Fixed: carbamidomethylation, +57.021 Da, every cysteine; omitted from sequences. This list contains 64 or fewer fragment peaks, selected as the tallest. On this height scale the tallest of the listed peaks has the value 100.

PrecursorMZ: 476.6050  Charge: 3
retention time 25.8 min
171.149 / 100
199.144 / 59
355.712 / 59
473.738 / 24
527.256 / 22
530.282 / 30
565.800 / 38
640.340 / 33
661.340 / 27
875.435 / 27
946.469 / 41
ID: VVVAIADVSHYVR (99%)
PTMs: none
Calculated mass: 1426.7932 Da
Mass error: -0.1 ppm
Explained intensity: 75%
Backbone bonds with an ion: 6 of 12
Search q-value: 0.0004
Ions assigned:
171.149: a2
199.144: b2
473.738: y8^2
530.282: y9^2
565.800: y10^2
661.340: y5
875.435: y7
946.469: y8

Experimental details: Metaproteomic analysis of biological traces recovered from historical garments to identify proteins from humans, microbes and other organisms. Thirteen textile samples were analysed. Cleaved with trypsin. Data acquired on Orbitrap Astral.